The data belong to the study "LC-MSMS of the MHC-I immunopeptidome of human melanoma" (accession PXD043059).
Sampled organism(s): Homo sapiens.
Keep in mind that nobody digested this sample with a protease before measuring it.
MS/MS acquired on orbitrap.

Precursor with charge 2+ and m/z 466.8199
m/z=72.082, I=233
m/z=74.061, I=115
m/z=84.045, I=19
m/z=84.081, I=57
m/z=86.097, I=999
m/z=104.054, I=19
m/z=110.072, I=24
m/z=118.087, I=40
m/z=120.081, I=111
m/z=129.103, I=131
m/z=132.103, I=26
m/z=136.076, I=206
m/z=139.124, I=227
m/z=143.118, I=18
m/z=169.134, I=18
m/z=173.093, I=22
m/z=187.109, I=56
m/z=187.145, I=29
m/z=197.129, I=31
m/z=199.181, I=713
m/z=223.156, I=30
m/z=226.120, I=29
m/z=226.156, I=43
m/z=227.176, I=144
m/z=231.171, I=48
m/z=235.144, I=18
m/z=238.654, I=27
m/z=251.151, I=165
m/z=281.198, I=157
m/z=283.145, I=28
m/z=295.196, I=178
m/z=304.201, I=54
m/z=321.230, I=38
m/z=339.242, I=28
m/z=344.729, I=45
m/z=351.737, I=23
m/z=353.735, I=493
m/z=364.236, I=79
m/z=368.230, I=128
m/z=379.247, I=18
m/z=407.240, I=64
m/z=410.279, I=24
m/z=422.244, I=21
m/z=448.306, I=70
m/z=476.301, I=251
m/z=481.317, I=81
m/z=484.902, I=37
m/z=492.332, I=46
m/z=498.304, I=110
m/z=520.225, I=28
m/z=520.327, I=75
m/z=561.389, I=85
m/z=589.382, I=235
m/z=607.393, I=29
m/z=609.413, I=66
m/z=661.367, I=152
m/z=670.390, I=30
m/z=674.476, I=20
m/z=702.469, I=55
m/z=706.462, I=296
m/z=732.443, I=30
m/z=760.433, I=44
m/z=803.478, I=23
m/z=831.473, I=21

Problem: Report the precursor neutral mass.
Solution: Neutral mass: 931.625 Da; formula: (m/z − 1.00728) × 2.

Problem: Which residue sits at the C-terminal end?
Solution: That is valine (V).

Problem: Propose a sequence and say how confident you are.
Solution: LLPKLHIV
Est. probability: 99%

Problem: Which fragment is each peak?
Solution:
* 72.082 = imm(V)
* 84.081 = imm(K-17)
* 86.097 = imm(L/I)
* 110.072 = imm(H)
* 118.087 = y1
* 199.181 = a2
* 223.156 = internal LH-28
* 226.156 = internal PK
* 227.176 = b2
* 231.171 = y2
* 251.151 = internal LH
* 339.242 = internal LPK
* 351.737 = b6(2+)
* 353.735 = y6(2+)
* 364.236 = internal LHI
* 368.230 = y3
* 379.247 = internal KLH
* 410.279 = y7(2+)
* 476.301 = internal PKLH
* 481.317 = y4
* 492.332 = internal KLHI
* 589.382 = internal PKLHI
* 609.413 = y5
* 674.476 = a6
* 702.469 = b6
* 706.462 = y6

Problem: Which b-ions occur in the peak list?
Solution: b2 and b6.

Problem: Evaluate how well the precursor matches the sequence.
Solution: Using the theoretical m/z of 466.8182, one obtains an error of +3.6 ppm.